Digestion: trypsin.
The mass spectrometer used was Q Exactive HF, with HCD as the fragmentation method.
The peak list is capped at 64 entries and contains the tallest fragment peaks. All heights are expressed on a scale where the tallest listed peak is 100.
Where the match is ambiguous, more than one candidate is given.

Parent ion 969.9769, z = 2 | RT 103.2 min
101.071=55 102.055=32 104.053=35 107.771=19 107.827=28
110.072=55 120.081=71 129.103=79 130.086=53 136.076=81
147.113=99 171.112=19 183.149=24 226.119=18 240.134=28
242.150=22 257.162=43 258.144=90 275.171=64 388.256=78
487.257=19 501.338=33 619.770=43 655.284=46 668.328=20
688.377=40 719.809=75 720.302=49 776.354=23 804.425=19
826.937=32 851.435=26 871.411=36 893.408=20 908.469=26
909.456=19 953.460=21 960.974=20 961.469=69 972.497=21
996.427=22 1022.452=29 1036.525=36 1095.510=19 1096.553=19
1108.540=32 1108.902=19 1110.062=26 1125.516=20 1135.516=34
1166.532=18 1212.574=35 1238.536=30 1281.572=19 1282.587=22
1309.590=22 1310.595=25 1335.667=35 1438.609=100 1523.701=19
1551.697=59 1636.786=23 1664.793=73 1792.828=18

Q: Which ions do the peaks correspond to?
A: 147.11 [y1 +K], 275.17 [y2 +Q], 388.26 [y3 +L], 501.34 [y4 +L], 804.43 [y7 +CAE], 893.41 [b7], 1022.45 [b8 +E], 1135.52 [b9 +L], 1238.54 [b10 +C], 619.77 [b10 2+], 1309.59 [b11 +A], 655.28 [b11 2+], 1438.61 [b12 +E], 719.81 [b12 2+], 1551.70 [b13 +L], 776.35 [b13 2+], 1664.79 [b14 +L], 1792.83 [b15 +Q], 129.10 [y1-H2O], 130.09 [y1-NH3], 257.16 [y2-H2O], 258.14 [y2-NH3], 1281.57 [a11], 1523.70 [a13], 1636.79 [a14], 960.97 [precursor-H2O 2+], 961.47 [precursor-NH3 2+], 242.15 [internal LQ], 101.07 [Imm-Q], 102.06 [Imm-E], 104.05 [Imm-M], 120.08 [Imm-F], 1310.60 [b11 iso1]

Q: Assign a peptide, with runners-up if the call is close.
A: MNRSQFEELCAELLQK (confidence 99%)

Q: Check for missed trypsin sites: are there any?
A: 1 (after R3).

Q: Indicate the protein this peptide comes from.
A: Heat shock protein 105 kDa (Hsph1, Q61699), residues 301 to 316.